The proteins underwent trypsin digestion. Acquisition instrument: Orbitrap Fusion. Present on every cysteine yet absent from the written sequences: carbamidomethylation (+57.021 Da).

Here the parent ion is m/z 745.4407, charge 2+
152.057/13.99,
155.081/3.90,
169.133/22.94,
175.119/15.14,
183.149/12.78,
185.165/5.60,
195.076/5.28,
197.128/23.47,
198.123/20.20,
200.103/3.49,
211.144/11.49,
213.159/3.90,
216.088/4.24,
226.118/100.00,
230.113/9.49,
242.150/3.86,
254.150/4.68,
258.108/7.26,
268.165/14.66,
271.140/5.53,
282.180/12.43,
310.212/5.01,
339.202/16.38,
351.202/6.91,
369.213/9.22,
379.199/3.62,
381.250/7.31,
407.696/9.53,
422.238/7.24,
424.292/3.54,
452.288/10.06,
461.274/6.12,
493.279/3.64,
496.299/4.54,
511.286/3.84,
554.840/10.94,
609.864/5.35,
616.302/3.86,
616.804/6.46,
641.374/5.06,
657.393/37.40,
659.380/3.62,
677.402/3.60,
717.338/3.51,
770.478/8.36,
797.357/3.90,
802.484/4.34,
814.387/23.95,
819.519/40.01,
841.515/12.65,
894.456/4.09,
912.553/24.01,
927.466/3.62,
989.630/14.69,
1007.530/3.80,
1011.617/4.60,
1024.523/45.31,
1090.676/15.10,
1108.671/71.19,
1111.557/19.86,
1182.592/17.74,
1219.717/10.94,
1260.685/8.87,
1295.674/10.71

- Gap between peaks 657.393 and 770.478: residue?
  The match is leucine or isoleucine (L/I): gap 113.085, residue mass 113.084.

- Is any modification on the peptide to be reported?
  The answer is no.

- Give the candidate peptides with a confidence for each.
  GVPQPVAALPVATAAK
Est. probability: 99%
Runners-up: none close

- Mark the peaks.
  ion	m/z
internal VAA	242.150
b3	254.150
internal PVA	268.165
internal ALP	282.180
internal PVAA	339.202
internal PVAT	369.213
internal VPQP	422.238
internal PVAAL	452.288
y5	461.274
internal PQPVA	493.279
internal PVATAA	511.286
y12^2+	554.840
y13-18^2+	609.864
y7	657.393
y8	770.478
y9	841.515
y10	912.553
y11	1011.617
y12	1108.671
Likely also present: VPLASPLPPVCADR (2+), giving y1 175.119, b2 197.128, b3 310.212, b4 381.250, y6 717.338, y7 814.387, y8 927.466, y9 1024.523, y10 1111.557, y11 1182.592, y12 1295.674